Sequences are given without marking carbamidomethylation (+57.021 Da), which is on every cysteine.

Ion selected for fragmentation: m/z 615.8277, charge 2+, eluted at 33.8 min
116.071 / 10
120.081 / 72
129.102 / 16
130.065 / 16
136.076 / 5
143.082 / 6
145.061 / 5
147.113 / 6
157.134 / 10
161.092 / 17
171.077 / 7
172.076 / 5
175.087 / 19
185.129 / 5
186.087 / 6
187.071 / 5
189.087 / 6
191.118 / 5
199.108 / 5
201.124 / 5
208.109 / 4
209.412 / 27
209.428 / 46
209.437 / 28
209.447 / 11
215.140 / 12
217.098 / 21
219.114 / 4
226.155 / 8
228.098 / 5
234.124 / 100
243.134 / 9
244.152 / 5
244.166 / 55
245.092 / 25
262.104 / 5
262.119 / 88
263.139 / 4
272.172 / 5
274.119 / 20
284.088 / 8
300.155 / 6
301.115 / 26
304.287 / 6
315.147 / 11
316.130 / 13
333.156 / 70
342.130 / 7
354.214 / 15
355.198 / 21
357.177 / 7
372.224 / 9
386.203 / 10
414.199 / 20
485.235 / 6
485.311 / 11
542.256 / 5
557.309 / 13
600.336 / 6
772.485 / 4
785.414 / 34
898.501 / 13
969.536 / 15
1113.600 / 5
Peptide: NFAIGQDIQPK
Chance of being right: 0.99
Modified residues: none | Matched intensity: 64% | Bonds covered: 8 of 10 | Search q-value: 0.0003 | Neutral mass: 1229.641 Da
Fragment assignments:
116.071 / 10 = unassigned
120.081 / 72 = imm F
129.102 / 16 = y1-H2O
130.065 / 16 = unassigned
136.076 / 5 = unassigned
143.082 / 6 = unassigned
145.061 / 5 = unassigned
147.113 / 6 = y1
157.134 / 10 = internal AI-CO
161.092 / 17 = unassigned
171.077 / 7 = unassigned
172.076 / 5 = unassigned
175.087 / 19 = unassigned
185.129 / 5 = internal AI
186.087 / 6 = internal GQ
187.071 / 5 = unassigned
189.087 / 6 = unassigned
191.118 / 5 = internal FA-CO
199.108 / 5 = unassigned
201.124 / 5 = unassigned
208.109 / 4 = unassigned
209.412 / 27 = unassigned
209.428 / 46 = unassigned
209.437 / 28 = unassigned
209.447 / 11 = unassigned
215.140 / 12 = unassigned
217.098 / 21 = unassigned
219.114 / 4 = internal FA
226.155 / 8 = y2-H2O
228.098 / 5 = unassigned
234.124 / 100 = a2
243.134 / 9 = unassigned
244.152 / 5 = unassigned
244.166 / 55 = y2
245.092 / 25 = b2-NH3
262.104 / 5 = unassigned
262.119 / 88 = b2
263.139 / 4 = unassigned
272.172 / 5 = unassigned
274.119 / 20 = unassigned
284.088 / 8 = unassigned
300.155 / 6 = unassigned
301.115 / 26 = internal GQD
304.287 / 6 = unassigned
315.147 / 11 = b3-H2O
316.130 / 13 = b3-NH3
333.156 / 70 = b3
342.130 / 7 = unassigned
354.214 / 15 = y3-H2O
355.198 / 21 = y3-NH3
357.177 / 7 = internal QDI
372.224 / 9 = y3
386.203 / 10 = unassigned
414.199 / 20 = internal IGQD
485.235 / 6 = internal QDIQ
485.311 / 11 = y4
542.256 / 5 = unassigned
557.309 / 13 = unassigned
600.336 / 6 = y5
772.485 / 4 = unassigned
785.414 / 34 = y7
898.501 / 13 = y8
969.536 / 15 = y9
1113.600 / 5 = unassigned

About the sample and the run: The sample under study is from Macrostomum lignano. Sample details: strain: DV1. Enzyme used for proteolysis: trypsin. Run on Q Exactive, fragmented with HCD.